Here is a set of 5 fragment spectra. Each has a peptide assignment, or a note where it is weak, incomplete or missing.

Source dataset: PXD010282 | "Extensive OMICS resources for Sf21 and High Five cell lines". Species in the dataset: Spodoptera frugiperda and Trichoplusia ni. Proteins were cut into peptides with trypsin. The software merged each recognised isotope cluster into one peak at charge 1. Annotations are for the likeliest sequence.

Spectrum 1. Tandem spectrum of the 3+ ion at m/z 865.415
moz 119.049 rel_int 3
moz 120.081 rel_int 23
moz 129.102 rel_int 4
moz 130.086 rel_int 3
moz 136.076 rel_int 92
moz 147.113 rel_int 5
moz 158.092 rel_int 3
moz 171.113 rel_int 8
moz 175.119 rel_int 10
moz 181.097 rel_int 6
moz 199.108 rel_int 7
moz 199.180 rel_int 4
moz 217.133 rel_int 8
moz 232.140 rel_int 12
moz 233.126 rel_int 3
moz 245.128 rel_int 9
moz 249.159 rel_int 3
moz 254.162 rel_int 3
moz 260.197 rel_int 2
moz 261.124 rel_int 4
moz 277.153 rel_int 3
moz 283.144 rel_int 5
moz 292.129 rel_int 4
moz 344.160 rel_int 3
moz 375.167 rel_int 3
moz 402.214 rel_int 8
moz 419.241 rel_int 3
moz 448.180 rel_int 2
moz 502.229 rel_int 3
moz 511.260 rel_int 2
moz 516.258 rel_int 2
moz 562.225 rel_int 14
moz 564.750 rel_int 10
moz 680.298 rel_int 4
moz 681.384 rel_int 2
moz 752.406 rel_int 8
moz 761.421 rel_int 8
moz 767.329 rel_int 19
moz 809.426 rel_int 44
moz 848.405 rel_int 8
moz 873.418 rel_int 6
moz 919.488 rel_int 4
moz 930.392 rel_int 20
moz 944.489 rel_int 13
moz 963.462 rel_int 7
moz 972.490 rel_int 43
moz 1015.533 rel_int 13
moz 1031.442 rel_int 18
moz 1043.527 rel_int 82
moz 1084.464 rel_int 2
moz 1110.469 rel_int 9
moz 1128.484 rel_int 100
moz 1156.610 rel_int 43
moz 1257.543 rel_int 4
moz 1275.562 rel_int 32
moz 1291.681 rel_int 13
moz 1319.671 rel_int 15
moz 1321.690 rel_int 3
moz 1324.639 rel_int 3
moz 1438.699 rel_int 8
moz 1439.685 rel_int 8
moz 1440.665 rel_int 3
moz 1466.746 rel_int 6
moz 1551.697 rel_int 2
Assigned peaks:
m/z 175.119: y1 +R
m/z 232.140: y2 +G
m/z 181.097: y3 2+ +E
m/z 680.298: y5 +TW[+31.9898]
m/z 767.329: y6 +S
m/z 930.392: y7 +Y
m/z 1031.442: y8 +T
m/z 1128.484: y9 +P
m/z 564.750: y9 2+
m/z 1275.562: y10 +F
m/z 1551.697: y12 +LY
m/z 254.162: b2 +RP
m/z 511.260: b5 +GAE
m/z 752.406: b8 +AVA
m/z 809.426: b9 +G
m/z 972.490: b10 +Y
m/z 1043.527: b11 +A
m/z 1156.610: b12 +L
m/z 1319.671: b13 +Y
m/z 1466.746: b14 +F
m/z 158.092: y1-NH3
m/z 344.160: y3-NH3
m/z 562.225: y4-NH3
m/z 375.167: y6-H2O 2+
m/z 1257.543: y10-H2O
m/z 283.144: b6-NH3 2+
m/z 944.489: a10
m/z 1015.533: a11
m/z 1291.681: a13
m/z 171.113: AV internal
m/z 199.108: PT internal
m/z 217.133: FP-CO internal
m/z 245.128: FP internal
m/z 249.159: LY-CO internal
m/z 277.153: LY internal
m/z 292.129: AGY internal
m/z 120.081: imm F
m/z 136.076: imm Y
Proposed peptide: RPGAEAVAGYALYFPTYSTW[+31.9898]EGR (strong)
Modifications: dioxidation on W20
Elemental formula: C119H168N30O36
Calculated monoisotopic mass: 2593.2238 Da
Explained intensity: 86%
Measured neutral mass: 2593.223 Da

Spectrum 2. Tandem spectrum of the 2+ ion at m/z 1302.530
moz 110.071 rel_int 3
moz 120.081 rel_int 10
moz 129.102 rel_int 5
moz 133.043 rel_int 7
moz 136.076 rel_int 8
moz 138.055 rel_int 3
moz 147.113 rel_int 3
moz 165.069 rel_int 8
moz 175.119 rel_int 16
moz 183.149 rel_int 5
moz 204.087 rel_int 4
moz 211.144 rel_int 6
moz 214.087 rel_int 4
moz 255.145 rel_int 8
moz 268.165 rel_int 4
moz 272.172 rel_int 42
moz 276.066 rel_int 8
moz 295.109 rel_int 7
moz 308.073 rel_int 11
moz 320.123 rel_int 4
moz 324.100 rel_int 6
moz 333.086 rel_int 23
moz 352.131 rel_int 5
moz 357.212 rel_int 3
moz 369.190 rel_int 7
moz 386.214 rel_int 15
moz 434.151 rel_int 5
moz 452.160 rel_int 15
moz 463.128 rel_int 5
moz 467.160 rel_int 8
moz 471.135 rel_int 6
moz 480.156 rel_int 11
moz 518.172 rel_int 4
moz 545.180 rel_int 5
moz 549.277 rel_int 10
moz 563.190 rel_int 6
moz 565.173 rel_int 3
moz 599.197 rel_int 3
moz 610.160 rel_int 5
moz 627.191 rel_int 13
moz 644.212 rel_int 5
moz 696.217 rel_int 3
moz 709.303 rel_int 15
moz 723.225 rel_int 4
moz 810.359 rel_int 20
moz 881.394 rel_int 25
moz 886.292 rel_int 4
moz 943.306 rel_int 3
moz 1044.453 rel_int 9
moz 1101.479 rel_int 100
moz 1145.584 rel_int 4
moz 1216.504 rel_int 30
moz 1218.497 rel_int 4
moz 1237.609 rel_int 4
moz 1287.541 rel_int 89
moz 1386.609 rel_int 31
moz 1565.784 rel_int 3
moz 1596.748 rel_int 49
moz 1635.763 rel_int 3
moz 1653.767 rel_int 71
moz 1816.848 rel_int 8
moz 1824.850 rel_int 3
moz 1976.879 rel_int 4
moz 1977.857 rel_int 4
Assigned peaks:
m/z 175.119: y1 +R
m/z 272.172: y2 +P
m/z 386.214: y3 +N
m/z 549.277: y4 +Y
m/z 709.303: y5 +C[+57.0215]
m/z 810.359: y6 +T
m/z 881.394: y7 +A
m/z 1044.453: y8 +Y
m/z 1101.479: y9 +G
m/z 1216.504: y10 +D
m/z 1287.541: y11 +A
m/z 1386.609: y12 +V
m/z 1596.748: y14 +PL
m/z 1653.767: y15 +G
m/z 1816.848: y16 +Y
m/z 1976.879: y17 +C[+57.0215]
m/z 276.066: b2 +C[+57.0215]D
m/z 333.086: b3 +G
m/z 480.156: b4 +F
m/z 627.191: b5 +M[+15.9949]
m/z 255.145: y2-NH3
m/z 369.190: y3-NH3
m/z 1635.763: y15-H2O
m/z 563.190: b5-CH4SO
m/z 723.225: b6-CH4SO
m/z 886.292: b7-CH4SO
m/z 943.306: b8-CH4SO
m/z 133.043: a1
m/z 452.160: a4
m/z 599.197: a5
m/z 183.149: PL-CO internal
m/z 211.144: PL internal
m/z 268.165: GPL internal
m/z 295.109: FM[+15.9949] internal
m/z 308.073: M[+15.9949]C[+57.0215] internal
m/z 320.123: DGF internal
m/z 324.100: C[+57.0215]Y internal
m/z 352.131: GFM[+15.9949] internal
m/z 467.160: DGFM[+15.9949] internal
m/z 471.135: M[+15.9949]C[+57.0215]Y internal
m/z 120.081: imm F
m/z 136.076: imm Y
Proposed peptide: C[+57.0215]DGFM[+15.9949]C[+57.0215]YGPLVADGYATC[+57.0215]YNPR with an M+1 precursor (very strong)
Modifications: carbamidomethylation on C1, oxidation on M5, carbamidomethylation on C6 and carbamidomethylation on C18
Elemental formula: C111H159N29O36S4
Calculated monoisotopic mass: 2602.0385 Da
Explained intensity: 89%
Measured neutral mass: 2603.045 Da (M+1 peak)

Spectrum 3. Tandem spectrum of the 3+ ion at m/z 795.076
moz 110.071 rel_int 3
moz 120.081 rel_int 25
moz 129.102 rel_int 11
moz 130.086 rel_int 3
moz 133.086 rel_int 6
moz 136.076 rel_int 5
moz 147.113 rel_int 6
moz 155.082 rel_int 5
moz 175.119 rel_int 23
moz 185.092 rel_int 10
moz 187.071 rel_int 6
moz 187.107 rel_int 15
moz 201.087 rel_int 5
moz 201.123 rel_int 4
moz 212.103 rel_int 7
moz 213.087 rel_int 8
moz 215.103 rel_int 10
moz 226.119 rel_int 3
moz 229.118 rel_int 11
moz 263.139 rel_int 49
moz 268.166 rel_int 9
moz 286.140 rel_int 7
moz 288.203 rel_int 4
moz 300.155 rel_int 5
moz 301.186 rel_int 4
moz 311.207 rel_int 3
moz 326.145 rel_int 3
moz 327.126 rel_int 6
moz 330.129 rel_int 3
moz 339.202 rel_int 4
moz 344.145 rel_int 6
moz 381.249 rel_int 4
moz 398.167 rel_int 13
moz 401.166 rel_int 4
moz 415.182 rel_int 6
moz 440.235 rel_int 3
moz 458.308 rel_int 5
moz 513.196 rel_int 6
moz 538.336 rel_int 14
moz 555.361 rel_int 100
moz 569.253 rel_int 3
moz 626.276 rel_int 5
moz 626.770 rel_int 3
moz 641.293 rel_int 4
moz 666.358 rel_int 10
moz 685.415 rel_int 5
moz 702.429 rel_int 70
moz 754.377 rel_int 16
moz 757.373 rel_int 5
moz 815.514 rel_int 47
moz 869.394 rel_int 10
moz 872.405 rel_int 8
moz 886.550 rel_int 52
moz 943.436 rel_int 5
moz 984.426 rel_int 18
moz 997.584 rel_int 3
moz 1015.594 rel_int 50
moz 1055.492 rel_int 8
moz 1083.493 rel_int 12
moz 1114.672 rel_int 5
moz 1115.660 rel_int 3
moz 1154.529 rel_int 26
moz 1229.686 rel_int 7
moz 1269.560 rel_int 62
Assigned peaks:
m/z 175.119: y1 +R
m/z 288.203: y2 +L
m/z 458.308: y4 +GL
m/z 555.361: y5 +P
m/z 702.429: y6 +F
m/z 815.514: y7 +L
m/z 886.550: y8 +A
m/z 1015.594: y9 +E
m/z 1229.686: y11 +DV
m/z 213.087: b2 +DP
m/z 398.167: b4 +NA
m/z 513.196: b5 +D
m/z 641.293: b6 +K
m/z 754.377: b7 +L
m/z 869.394: b8 +N[+0.9840]
m/z 984.426: b9 +D
m/z 1083.493: b10 +V
m/z 1154.529: b11 +A
m/z 1269.560: b12 +D
m/z 538.336: y5-NH3
m/z 997.584: y9-H2O
m/z 569.253: b11-NH3 2+
m/z 626.276: b12-H2O 2+
m/z 626.770: b12-NH3 2+
m/z 185.092: a2
m/z 155.082: PG internal
m/z 187.071: AD internal
m/z 187.107: DV-CO internal
m/z 201.087: EA internal
m/z 201.123: LN[+0.9840]-CO internal
m/z 212.103: PN internal
m/z 215.103: DV internal
m/z 229.118: LN[+0.9840] internal
m/z 268.166: PGL internal
m/z 286.140: DVA internal
m/z 300.155: VEA internal
m/z 330.129: N[+0.9840]DV internal
m/z 344.145: LN[+0.9840]D internal
m/z 381.249: PGLL internal
m/z 401.166: N[+0.9840]DVA internal
m/z 415.182: ADVE internal
m/z 120.081: imm F
Proposed peptide: DPNADKLN[+0.9840]DVADVEALFPGLLR (very strong)
Modifications: deamidation on N8
Elemental formula: C105H167N27O36
Calculated monoisotopic mass: 2382.2067 Da
Explained intensity: 82%
Measured neutral mass: 2382.206 Da

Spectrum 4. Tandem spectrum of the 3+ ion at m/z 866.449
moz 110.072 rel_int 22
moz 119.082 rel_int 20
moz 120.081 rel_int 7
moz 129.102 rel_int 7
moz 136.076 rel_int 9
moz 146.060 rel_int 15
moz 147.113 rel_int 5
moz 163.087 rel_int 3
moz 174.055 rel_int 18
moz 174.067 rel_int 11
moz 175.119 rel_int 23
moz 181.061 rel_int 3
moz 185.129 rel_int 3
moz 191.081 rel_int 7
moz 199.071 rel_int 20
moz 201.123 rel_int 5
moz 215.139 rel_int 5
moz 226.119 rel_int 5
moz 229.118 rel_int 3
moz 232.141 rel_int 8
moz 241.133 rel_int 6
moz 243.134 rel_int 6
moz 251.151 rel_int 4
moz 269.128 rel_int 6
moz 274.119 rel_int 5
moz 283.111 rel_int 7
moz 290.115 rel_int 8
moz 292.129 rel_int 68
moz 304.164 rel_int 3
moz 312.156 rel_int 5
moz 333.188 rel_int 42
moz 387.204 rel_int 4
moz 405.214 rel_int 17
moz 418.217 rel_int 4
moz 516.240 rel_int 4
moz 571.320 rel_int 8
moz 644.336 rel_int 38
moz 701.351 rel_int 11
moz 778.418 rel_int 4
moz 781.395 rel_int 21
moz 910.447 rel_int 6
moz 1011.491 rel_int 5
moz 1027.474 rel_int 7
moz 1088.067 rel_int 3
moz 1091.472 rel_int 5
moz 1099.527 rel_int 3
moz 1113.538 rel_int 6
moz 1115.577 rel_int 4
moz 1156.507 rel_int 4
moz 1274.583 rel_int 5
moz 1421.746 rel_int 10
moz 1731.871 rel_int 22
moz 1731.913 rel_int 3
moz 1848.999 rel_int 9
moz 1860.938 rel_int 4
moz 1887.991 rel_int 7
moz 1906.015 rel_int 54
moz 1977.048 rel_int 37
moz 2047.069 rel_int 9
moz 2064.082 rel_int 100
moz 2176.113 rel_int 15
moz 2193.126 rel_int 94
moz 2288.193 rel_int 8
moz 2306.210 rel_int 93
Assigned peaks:
m/z 175.119: y1 +R
m/z 333.188: y3 +SA
m/z 644.336: y6 +PVD
m/z 781.395: y7 +H
m/z 1011.491: y9 +TE
m/z 1421.746: y13
m/z 1848.999: y17
m/z 1906.015: y18 +G
m/z 1977.048: y19 +A
m/z 2064.082: y20 +S
m/z 2193.126: y21 +E
m/z 2306.210: y22 +L
m/z 292.129: b2 +TW[+3.9949]
m/z 405.214: b3 +L
m/z 1887.991: y18-H2O
m/z 2047.069: y20-NH3
m/z 2176.113: y21-NH3
m/z 1088.067: y21-H2O 2+
m/z 2288.193: y22-H2O
m/z 274.119: b2-H2O
m/z 387.204: b3-H2O
m/z 516.240: b4-H2O
m/z 185.129: AL internal
m/z 201.123: SL internal
m/z 215.139: LT internal
m/z 243.134: LE internal
m/z 304.164: W[+3.9949]L internal
m/z 312.156: PVD internal
m/z 110.072: imm H
Proposed peptide: TW[+3.9949]LESAGSALRPSLLTEHPVDSAR (strong)
Modifications: oxidation to kynurenine on W2
Elemental formula: C112H181N33O38
Calculated monoisotopic mass: 2596.3245 Da
Explained intensity: 73%
Measured neutral mass: 2596.325 Da

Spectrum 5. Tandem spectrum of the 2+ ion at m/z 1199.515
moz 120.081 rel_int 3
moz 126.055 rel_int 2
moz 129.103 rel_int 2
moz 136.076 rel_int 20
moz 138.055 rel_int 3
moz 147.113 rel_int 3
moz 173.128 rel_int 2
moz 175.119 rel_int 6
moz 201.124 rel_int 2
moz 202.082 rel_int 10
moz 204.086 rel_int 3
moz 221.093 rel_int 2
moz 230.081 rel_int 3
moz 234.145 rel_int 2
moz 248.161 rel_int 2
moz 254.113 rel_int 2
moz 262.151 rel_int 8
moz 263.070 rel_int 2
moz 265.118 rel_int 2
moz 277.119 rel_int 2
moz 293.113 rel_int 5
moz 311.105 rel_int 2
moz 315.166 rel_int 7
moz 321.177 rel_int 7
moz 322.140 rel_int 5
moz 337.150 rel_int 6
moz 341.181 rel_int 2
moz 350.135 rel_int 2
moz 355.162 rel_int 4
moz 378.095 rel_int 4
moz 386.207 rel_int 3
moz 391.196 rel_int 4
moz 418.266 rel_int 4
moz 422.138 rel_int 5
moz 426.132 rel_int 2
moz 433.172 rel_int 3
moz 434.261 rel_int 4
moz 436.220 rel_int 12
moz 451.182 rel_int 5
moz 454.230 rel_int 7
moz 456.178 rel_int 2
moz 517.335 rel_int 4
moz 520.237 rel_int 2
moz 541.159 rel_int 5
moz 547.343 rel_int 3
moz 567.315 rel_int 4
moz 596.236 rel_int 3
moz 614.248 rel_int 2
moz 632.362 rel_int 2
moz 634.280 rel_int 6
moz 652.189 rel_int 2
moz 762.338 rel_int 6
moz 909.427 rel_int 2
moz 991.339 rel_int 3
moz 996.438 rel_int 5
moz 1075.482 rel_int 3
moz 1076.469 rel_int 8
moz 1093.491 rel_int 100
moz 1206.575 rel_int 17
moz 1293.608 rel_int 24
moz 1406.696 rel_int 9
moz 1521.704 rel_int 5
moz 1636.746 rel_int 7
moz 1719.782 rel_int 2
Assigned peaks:
m/z 147.113: y1 +K
m/z 234.145: y2 +S
m/z 321.177: y3 +S
m/z 434.261: y4 +L
m/z 547.343: y5 +L
m/z 202.082: b2 +SN
m/z 315.166: b3 +I
m/z 386.207: b4 +A
m/z 129.103: y1-H2O
m/z 120.081: imm F
m/z 136.076: imm Y
Proposed peptide: SNIAMDFDDSM[+15.9949]GDSNAYLLSSK with an M+1 precursor (weak); SNIAM[+15.9949]DFDDSMGDSNAYLLSSK with an M+1 precursor (weak)
Too few site-determining ions to place the modification firmly.
Measured neutral mass: 2397.015 Da (M+1 peak)